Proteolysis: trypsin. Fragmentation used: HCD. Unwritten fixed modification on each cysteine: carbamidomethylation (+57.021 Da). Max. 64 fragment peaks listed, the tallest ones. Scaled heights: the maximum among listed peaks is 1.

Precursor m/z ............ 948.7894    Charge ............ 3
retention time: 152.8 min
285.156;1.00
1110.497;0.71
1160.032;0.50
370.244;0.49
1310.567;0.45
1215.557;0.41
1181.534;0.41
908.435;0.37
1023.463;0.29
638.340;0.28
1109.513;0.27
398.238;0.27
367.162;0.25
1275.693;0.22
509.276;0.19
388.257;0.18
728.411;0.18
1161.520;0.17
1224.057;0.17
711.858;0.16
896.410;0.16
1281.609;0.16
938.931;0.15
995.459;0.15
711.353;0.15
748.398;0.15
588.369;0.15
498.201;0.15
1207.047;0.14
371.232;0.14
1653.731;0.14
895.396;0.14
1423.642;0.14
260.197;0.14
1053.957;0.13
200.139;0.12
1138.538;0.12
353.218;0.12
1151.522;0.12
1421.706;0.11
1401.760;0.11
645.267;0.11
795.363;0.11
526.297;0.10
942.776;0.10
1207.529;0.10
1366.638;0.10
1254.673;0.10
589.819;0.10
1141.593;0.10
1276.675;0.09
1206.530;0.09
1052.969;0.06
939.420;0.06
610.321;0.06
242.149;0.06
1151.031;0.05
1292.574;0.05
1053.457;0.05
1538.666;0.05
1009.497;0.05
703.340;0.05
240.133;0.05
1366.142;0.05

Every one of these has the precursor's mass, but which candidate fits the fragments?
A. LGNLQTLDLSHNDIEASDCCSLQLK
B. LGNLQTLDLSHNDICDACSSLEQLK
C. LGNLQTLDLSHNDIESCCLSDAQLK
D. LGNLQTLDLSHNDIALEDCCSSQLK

A: LGNLQTLDLSHNDIEASDCCSLQLK. Match counts for b and y ions: 23 for A, 17 for B, 18 for C and 17 for D.

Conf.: near certain, 99%
Peak identities: 242.15 [internal LQ] | 260.20 [y(2)] | 285.16 [b(3)] | 370.24 [y(3)-H2O] | 371.23 [y(3)-NH3] | 388.26 [y(3)] | 398.24 [b(4)] | 509.28 [b(5)-NH3] | 526.30 [b(5)] | 588.37 [y(5)] | 610.32 [b(6)-NH3] | 703.34 [y(12)-H2O^2] | 711.35 [b(13)^2] | 711.86 [b(13)^2 13C] | 748.40 [y(6)] | 895.40 [y(15)^2] | 908.44 [y(7)] | 942.78 [prec-H2O^3] | 995.46 [y(17)^2] | 1023.46 [y(8)] | 1052.97 [y(18)^2] | 1109.51 [y(19)^2] | 1110.50 [y(9)] | 1151.03 [y(20)-H2O^2] | 1151.52 [y(20)-NH3^2] | 1160.03 [y(20)^2] | 1181.53 [y(10)] | 1215.56 [y(21)-NH3^2] | 1224.06 [y(21)^2] | 1292.57 [y(11)-H2O] | 1310.57 [y(11)] | 1366.14 [y(24)^2] | 1366.64 [y(24)^2 13C] | 1421.71 [b(13)] | 1423.64 [y(12)] | 1538.67 [y(13)]